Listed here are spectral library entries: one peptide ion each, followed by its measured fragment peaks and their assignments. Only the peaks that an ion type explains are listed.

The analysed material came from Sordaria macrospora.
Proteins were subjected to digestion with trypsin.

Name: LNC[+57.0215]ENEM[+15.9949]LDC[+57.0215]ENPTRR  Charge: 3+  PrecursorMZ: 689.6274
175.119=50.8 = y1
200.139=17.5 = a2
211.108=24.4 = b2-NH3
228.134=49.2 = b2
512.293=8.5 = y4-NH3
524.236=11.1 = y8 2+
775.837=25.5 = y12 2+
808.357=11.8 = y13-CH4SO 2+
840.366=16.0 = y13 2+
888.375=53.6 = y14-CH4SO 2+
920.378=24.9 = y14 2+
932.434=100.0 = y7
1030.430=11.2 = y8-NH3
1160.548=29.1 = y9
1307.585=35.3 = y10
1372.629=31.1 = y11-CH4SO
1436.623=19.2 = y11
1486.672=84.3 = y12-CH4SO
1533.637=13.1 = y12-NH3
1661.688=20.6 = y13-H2O
Match confidence: 99%

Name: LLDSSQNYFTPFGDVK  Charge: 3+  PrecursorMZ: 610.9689
129.102=11.1 = y1-H2O
130.086=5.2 = y1-NH3
136.076=68.9 = immonium Y
147.113=10.6 = y1
175.071=2.3 = SS internal
199.180=47.4 = a2
201.124=3.5 = LD-CO internal
203.066=2.8 = DS internal
216.097=2.9 = SQ internal
217.133=6.1 = PF-CO internal
221.128=4.3 = FT-CO internal
227.175=16.6 = b2
229.118=4.5 = LD internal
245.128=7.1 = PF internal
246.181=29.9 = y2
249.123=4.5 = FT internal
302.148=2.4 = PFG internal
320.123=4.7 = FGD internal
331.678=4.8 = y6 2+
342.199=5.6 = b3
417.176=42.8 = PFGD internal
418.230=9.4 = y4
429.233=4.2 = b4
516.248=9.2 = PFGDV internal
565.301=11.3 = y5
626.318=2.3 = b6-H2O
644.342=9.2 = y6-H2O
662.350=100.0 = y6
745.384=4.7 = y7-H2O
758.374=13.2 = b7
763.398=42.8 = y7
892.453=7.6 = y8-H2O
893.446=8.0 = y8-NH3
910.465=30.5 = y8
921.427=9.3 = b8
1073.530=2.3 = y9
1170.543=2.9 = y10-NH3
Match confidence: 99%

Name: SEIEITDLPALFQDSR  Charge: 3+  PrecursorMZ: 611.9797
141.102=11.5 = PA-CO internal
158.092=1.4 = y1-NH3
169.097=21.3 = PA internal
175.119=3.7 = y1
189.087=16.5 = a2
197.128=2.1 = IT-H2O internal
199.071=2.3 = b2-H2O
215.139=10.9 = IT internal
217.082=37.1 = b2
243.133=16.1 = EI internal
245.124=1.3 = y2-NH3
262.151=51.1 = y2
276.133=1.5 = FQ internal
282.181=8.2 = LPA internal
312.155=7.3 = b3-H2O
326.170=3.6 = DLP internal
326.656=1.1 = y5 2+
330.165=23.8 = b3
344.181=1.1 = EIT internal
356.219=2.3 = IEI internal
377.176=11.3 = y3
431.214=2.2 = a4
441.197=12.0 = b4-H2O
459.205=34.3 = b4
487.224=2.3 = y4-H2O
488.213=2.4 = y4-NH3
505.236=27.7 = y4
544.300=2.5 = a5
554.278=6.1 = b5-H2O
572.292=18.1 = b5
635.276=2.1 = y5-NH3
652.304=75.7 = y5
655.329=1.7 = b6-H2O
672.335=3.6 = PALFQD internal
765.386=45.5 = y6
770.356=6.4 = b7-H2O
788.366=14.6 = b7
836.427=38.2 = y7
883.442=3.9 = b8-H2O
901.447=10.6 = b8
916.442=3.0 = y8-NH3
933.478=100.0 = y8
1262.642=4.5 = y11
Match confidence: 99%

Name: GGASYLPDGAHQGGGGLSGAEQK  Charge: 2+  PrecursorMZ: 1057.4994
255.109=3.9 = b4-H2O
257.162=5.7 = y2-H2O
258.146=7.4 = y2-NH3
273.118=3.7 = b4
275.170=8.2 = y2
386.204=7.1 = y3-H2O
408.186=6.2 = a5
418.172=16.8 = b5-H2O
436.183=15.8 = b5
478.207=2.4 = PDGAH internal
521.274=12.9 = a6
531.257=11.9 = b6-H2O
532.269=14.0 = y5
549.272=10.2 = b6
606.263=2.6 = PDGAHQ internal
619.304=14.2 = y6
677.328=2.5 = y15 2+
783.368=20.5 = y17 2+
831.407=3.4 = y18-NH3 2+
903.452=9.1 = y10
960.479=28.2 = y11
1026.462=11.9 = b11
1048.996=8.8 = parent-NH3 2+
1071.518=12.1 = y12-NH3
1088.537=13.7 = y12
1154.516=9.5 = b12
1225.586=24.8 = y13
1353.647=30.0 = y15
1468.682=3.4 = y16
1495.689=3.3 = b17
1496.692=4.1 = b17 isotope
1547.725=4.3 = y17-H2O
1548.728=21.4 = y17-NH3
1565.728=100.0 = y17
1839.833=14.8 = b21
1967.905=2.5 = b22
Match confidence: 99%

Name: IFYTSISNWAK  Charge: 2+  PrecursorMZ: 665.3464
129.102=2.1 = y1-H2O
130.086=1.4 = y1-NH3
136.076=31.8 = immonium Y
147.113=5.0 = y1
159.091=5.5 = immonium W
201.122=1.4 = y2-NH3
218.150=5.6 = y2
233.165=100.0 = a2
237.123=7.8 = YT-CO internal
247.107=3.3 = YT-H2O internal
261.160=53.4 = b2
265.118=8.9 = YT internal
283.144=10.1 = FY-CO internal
301.127=1.6 = NW internal
311.139=3.8 = FY internal
388.159=4.2 = SNW internal
402.198=2.2 = SISN internal
404.231=12.4 = y3
412.185=2.9 = FYT internal
424.219=4.4 = b3
459.199=2.1 = SNWA internal
501.244=1.6 = y4-NH3
518.272=9.1 = y4
526.261=2.0 = y9-H2O 2+
588.272=6.1 = y5-NH3
599.793=1.7 = y10-H2O 2+
605.303=29.4 = y5
718.389=14.0 = y6
787.414=2.1 = y7-H2O
788.391=1.6 = y7-NH3
805.419=43.6 = y7
906.465=55.9 = y8
1069.530=81.9 = y9
1198.598=1.6 = y10-H2O
1216.603=11.8 = y10
Match confidence: 99%